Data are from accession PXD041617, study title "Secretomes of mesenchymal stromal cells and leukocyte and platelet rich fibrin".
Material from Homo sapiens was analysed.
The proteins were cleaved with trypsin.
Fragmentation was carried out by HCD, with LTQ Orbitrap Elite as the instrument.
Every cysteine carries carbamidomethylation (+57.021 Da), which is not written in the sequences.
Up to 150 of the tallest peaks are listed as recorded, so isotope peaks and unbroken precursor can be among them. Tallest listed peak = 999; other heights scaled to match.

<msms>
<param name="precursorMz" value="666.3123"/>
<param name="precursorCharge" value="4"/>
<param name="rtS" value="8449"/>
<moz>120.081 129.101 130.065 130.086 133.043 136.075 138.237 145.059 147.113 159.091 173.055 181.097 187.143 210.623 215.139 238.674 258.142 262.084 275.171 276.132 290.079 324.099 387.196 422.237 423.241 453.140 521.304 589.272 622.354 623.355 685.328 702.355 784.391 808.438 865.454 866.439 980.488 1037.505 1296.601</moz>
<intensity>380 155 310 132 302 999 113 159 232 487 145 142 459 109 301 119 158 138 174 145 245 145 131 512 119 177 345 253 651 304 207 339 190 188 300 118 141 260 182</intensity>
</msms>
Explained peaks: 147.113: y1, 275.171: y2, 422.237: y3, 521.304: y4, 622.354: y5, 808.438: y6, 865.454: y7, 980.488: y8, 1037.505: y9, 589.272: b5, 702.355: b6, 129.101: y1-H2O, 130.086: y1-NH3, 258.142: y2-NH3, 685.328: b6-NH3, 784.391: b7-NH3, 145.059: internal-GS, 173.055: internal-DG, 262.084: internal-CE-CO, 276.132: internal-QF, 290.079: internal-CE, 324.099: internal-YC, 453.140: internal-YCE, 120.081: imm F, 133.043: imm C(cam), 136.075: imm Y, 159.091: imm W, 423.241: y3 isotope, 623.355: y5 isotope
Proposed peptide: ANQQFLVYCEIDGSGN(+0.98)GWTVFQK
Confidence in the match: fairly confident, 95%
PTMs: deamidation on N16 | Calculated monoisotopic mass: 2661.2170 Da | Precursor error: +1.2 ppm | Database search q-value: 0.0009 | From protein: Fibrinogen gamma chain (FGG, P02679) | Location: 200-222